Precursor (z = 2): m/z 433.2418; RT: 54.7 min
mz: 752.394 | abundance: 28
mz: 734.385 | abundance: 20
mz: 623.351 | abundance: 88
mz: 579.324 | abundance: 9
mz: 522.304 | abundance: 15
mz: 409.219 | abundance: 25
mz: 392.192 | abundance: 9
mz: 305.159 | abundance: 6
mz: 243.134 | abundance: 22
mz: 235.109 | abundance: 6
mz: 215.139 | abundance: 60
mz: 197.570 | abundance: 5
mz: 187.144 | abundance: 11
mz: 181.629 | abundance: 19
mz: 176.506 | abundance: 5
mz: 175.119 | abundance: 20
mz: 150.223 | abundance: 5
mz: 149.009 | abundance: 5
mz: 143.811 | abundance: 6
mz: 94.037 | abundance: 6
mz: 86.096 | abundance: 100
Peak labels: 175.119 is y1, 409.219 is y3, 522.304 is y4, 623.351 is y5, 752.394 is y6, 243.134 is b2, 305.159 is y2-NH3, 392.192 is y3-NH3, 734.385 is y6-H2O, 215.139 is a2, 235.109 is int(SF), 86.096 is imm(L/I)
ID: LETLSFR
Posterior probability: 95%
PTMs: none; Molecular formula: C39H64N10O12; Calculated mass: 864.4705 Da; Matched intensity: 85%; Neutral mass: 864.469 Da

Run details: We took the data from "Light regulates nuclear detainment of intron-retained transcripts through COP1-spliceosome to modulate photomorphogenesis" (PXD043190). Organism of origin: Arabidopsis thaliana. Protein digestion was performed with trypsin. Note that the data were acquired on Orbitrap Fusion with HCD fragmentation.